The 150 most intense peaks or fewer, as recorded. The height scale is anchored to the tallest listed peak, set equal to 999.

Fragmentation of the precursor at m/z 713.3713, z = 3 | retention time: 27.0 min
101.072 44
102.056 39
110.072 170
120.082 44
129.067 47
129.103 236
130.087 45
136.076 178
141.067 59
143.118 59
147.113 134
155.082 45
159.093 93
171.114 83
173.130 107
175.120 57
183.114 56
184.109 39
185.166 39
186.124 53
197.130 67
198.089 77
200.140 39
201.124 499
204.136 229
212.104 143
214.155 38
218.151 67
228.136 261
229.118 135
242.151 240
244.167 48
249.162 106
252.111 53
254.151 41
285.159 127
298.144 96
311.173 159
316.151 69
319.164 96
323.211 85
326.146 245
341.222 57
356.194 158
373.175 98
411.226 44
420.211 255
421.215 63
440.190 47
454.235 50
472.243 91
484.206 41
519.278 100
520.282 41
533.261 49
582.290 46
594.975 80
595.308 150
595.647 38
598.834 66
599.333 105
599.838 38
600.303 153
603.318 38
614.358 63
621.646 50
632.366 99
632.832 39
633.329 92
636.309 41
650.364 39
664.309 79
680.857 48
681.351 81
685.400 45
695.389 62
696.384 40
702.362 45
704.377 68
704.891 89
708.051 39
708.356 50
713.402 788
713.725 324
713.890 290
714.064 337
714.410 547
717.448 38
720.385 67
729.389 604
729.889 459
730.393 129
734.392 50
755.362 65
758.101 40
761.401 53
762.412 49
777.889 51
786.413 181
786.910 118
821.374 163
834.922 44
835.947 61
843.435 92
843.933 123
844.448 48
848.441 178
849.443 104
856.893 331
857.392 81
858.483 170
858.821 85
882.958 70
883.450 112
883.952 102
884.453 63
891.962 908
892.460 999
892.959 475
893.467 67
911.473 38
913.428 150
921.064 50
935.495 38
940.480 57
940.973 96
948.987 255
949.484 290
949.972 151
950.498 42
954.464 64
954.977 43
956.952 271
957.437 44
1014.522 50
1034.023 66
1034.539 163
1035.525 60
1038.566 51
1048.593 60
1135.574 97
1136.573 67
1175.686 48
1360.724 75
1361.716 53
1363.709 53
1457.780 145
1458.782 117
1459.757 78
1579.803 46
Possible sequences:
1. AGLNPNNPPKTWSELVTDGK: 0.99
Molecular formula: C94H148N26O31; Cleavages seen: 18 of 19; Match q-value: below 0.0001; Observed mass: 2137.092 Da; Residues whose order the peaks leave open: P9-K10
Assignments: a_2 = 101.072 | imm E = 102.056 | b_2 = 129.067 | y_1-H2O = 129.103 | y_1-NH3 = 130.087 | y_1 = 147.113 | imm W = 159.093 | y_2-H2O = 186.124 | y_2 = 204.136 | a_3 = 214.155 | b_3 = 242.151 | internal-GLN = 285.159 | internal-VTD-H2O = 298.144 | internal-VTD = 316.151 | y_3 = 319.164 | internal-PPK = 323.211 | internal-NPN = 326.146 | b_4 = 356.194 | internal-VTDG = 373.175 | y_4 = 420.211 | y_4 isotope = 421.215 | internal-NPNN = 440.190 | y_5 = 519.278 | y_5 isotope = 520.282 | y_6-H2O = 614.358 | y_6 = 632.366 | b_7-NH3 = 664.309 | y_12^2 = 680.857 | y_13-H2O^2 = 720.385 | y_13^2 = 729.389 | y_13^2 isotope = 729.889 | y_13^2 2nd isotope = 730.393 | y_7 = 761.401 | y_14-NH3^2 = 777.889 | y_14^2 = 786.413 | y_14^2 isotope = 786.910 | y_15-NH3^2 = 834.922 | y_15^2 = 843.435 | y_15^2 isotope = 843.933 | y_8 = 848.441 | y_8 isotope = 849.443 | y_16-H2O^2 = 882.958 | y_16-NH3^2 = 883.450 | y_16-NH3^2 isotope = 883.952 | y_16-NH3^2 2nd isotope = 884.453 | y_16^2 = 891.962 | y_16^2 isotope = 892.460 | y_16^2 2nd isotope = 892.959 | y_16^2 3rd isotope = 893.467 | y_17-NH3^2 = 940.480 | y_17^2 = 948.987 | y_17^2 isotope = 949.484 | y_19^2 = 1034.023 | y_9 = 1034.539 | y_10 = 1135.574 | y_10 isotope = 1136.573 | y_12 = 1360.724 | y_12 isotope = 1361.716 | y_13 = 1457.780 | y_13 isotope = 1458.782

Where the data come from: Sample from Acididesulfobacillus acetoxydans. Sample conditions: strain: DSM 29876; material: cells; medium: anoxic basal medium with glycerol and yeast extract; time: mid-exponential phase; treatment: nitrate as electron acceptor (20 mM nitrate). Proteolytic enzyme: trypsin. Spectra from Orbitrap Exploris 480, fragmentation method HCD.